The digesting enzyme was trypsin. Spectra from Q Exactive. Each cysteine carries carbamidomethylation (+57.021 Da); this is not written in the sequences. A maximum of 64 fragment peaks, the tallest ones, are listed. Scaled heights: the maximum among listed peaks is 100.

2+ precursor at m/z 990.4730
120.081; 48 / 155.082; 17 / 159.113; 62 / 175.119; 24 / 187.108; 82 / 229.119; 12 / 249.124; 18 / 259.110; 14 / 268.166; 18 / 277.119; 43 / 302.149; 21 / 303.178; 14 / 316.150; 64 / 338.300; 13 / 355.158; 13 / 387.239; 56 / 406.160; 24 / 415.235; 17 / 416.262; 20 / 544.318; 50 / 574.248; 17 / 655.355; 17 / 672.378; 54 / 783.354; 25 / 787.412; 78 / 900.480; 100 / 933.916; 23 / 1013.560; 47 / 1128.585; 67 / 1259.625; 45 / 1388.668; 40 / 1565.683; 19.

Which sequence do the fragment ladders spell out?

With m/z 990.4730 and charge 2+, the precursor has a neutral mass of 1978.931 Da.

In the y series, reading runs from the C-terminus and begins at water plus a proton (19.018):
y1 175.119: +156.101 = R
y2 303.178: +128.059 = Q
y3 416.262: +113.084 = L/I
y ion 544.318: +128.056 = a gap (could be Q, or A + G, in either order)
y ion 672.378: +128.060 = Q
y ion 787.412: +115.034 = D
y ion 900.480: +113.068 = L/I
y ion 1013.560: +113.080 = L/I
y ion 1128.585: +115.025 = D
y ion 1259.625: +131.040 = M
y ion 1388.668: +129.043 = E
How far from the last y ion to MH+? 591.27 = a gap of unknown composition

The b ladder begins at 1.007 (a proton) and is read from the N-terminus:
b2 187.108: +186.101 = a gap (could be S + V, in either order)
b3 316.150: +129.042 = E

Joining the ladders at b 316.150 and y 1388.668: 276.13 = a gap (could be E + F, or L/I + Y, in either order)

Combined: {186.101}E{276.13}EMDLLDQ{128.056}LQR. These steps give only the mass of each gap. I and L are not distinguished.

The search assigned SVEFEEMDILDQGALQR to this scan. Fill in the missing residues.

- SV: calculated 186.100, observed 186.101
- FE: calculated 276.111, observed 276.13
- GA: calculated 128.059, observed 128.056
The whole peptide comes to 1978.931 Da, against 1978.931 measured.

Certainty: 99%
Peaks accounted for:
120.08 Imm-F
159.11 a2
175.12 y1
187.11 b2
229.12 int. VE
249.12 int. EF-CO
277.12 int. EF
303.18 y2
316.15 b3
406.16 int. EFE
416.26 y3
544.32 y5
574.25 b5-H2O
655.36 y6-NH3
672.38 y6
787.41 y7
900.48 y8
1013.56 y9
1128.59 y10
1259.63 y11
1388.67 y12